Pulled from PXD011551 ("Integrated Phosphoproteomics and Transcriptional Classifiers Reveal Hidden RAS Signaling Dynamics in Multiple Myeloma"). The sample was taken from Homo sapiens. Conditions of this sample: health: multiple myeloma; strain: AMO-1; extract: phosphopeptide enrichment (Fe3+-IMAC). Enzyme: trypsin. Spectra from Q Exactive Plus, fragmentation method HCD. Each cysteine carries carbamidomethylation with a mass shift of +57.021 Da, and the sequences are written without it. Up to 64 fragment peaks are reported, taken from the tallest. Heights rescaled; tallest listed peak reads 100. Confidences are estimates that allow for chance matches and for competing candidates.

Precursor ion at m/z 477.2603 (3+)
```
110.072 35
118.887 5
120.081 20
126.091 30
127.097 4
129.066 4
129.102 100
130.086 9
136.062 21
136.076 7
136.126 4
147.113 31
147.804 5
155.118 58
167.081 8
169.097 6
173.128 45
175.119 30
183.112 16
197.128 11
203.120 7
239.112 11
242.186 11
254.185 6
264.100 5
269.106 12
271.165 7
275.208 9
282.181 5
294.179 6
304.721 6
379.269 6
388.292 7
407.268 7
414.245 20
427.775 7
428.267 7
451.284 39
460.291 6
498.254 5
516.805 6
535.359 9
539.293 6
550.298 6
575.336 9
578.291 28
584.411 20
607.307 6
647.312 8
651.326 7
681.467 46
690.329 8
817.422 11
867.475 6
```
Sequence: S(ph)LVMHTPPVLKK
Estimated confidence: 0.80
Not ruled out: SLVMHT(ph)PPVLKK [0.15]
The site of the modification is ambiguous.
Protein match: Proliferation marker protein Ki-67 (MKI67, P46013)
Position in protein: 538-549
Assigned peaks (first sequence): 110.072 = immonium H; 129.102 = y1-H2O; 130.086 = y1-NH3; 147.113 = y1; 183.112 = b2-H3PO4; 275.208 = y2; 282.181 = b3-H3PO4; 294.179 = int. PPV; 388.292 = y3; 407.268 = int. PPVL; 451.284 = y8-H2O 2+; 460.291 = y8 2+; 516.805 = y9-H2O 2+; 535.359 = int. PPVLK; 575.336 = y10 2+; 578.291 = b10 2+; 584.411 = y5; 651.326 = b6-H3PO4; 681.467 = y6